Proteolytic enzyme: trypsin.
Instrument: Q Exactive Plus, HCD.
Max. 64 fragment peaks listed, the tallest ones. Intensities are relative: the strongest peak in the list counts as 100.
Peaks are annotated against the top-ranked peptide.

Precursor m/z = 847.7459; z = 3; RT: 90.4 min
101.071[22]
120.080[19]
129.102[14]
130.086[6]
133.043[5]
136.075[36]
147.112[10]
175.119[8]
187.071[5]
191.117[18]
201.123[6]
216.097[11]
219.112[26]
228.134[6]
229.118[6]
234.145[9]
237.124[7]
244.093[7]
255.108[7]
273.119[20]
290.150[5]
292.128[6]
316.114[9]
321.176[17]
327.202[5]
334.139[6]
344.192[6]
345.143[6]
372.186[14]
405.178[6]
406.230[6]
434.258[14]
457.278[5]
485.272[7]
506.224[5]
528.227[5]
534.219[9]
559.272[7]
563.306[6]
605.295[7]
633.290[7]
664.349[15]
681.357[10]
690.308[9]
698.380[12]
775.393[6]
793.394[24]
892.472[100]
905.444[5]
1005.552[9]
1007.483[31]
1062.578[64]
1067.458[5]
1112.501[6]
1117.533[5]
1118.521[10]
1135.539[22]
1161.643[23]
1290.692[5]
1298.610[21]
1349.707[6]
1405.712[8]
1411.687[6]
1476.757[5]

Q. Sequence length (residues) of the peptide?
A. The peptide is 24 residues long.

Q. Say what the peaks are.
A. 147.11 y1 | 234.15 y2 | 321.18 y3 | 434.26 y4 | 563.31 y5 | 664.35 y6 | 793.39 y7 | 892.47 y8 | 1007.48 y9 | 1135.54 y10 | 1298.61 y11 | 1411.69 y12 | 273.12 b3 | 372.19 b4 | 485.27 b5 | 698.38 b7 | 129.10 y1-H2O | 130.09 y1-NH3 | 775.39 y7-H2O | 1117.53 y10-H2O | 1118.52 y10-NH3 | 559.27 y10-H2O^2 | 255.11 b3-H2O | 681.36 b7-NH3 | 1112.50 b12-H2O | 344.19 a4 | 457.28 a5 | 201.12 internal-SL | 216.10 internal-SQ | 228.13 internal-QV | 229.12 internal-VE | 244.09 internal-QD | 292.13 internal-YQ | 327.20 internal-VLN | 506.22 internal-YQDV | 101.07 Q immonium | 133.04 C(cam) immonium | 136.08 Y immonium

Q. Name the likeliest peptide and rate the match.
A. GSQVLNVAC[Carbamidomethyl]GGSLYQDVETELSSK
Est. probability: 99%
Other candidates: none
Likely interfering peptide: AFADEVGIPFLETSAK/2 at m/z 847.94, with 219.11 b2 | 290.15 b3 | 405.18 b4 | 406.23 y4 | 534.22 b5 | 633.29 b6 | 690.31 b7 | 1005.55 y9 | 1062.58 y10 | 1161.64 y11 | 1290.69 y12 | 1405.71 y13 | 1476.76 y14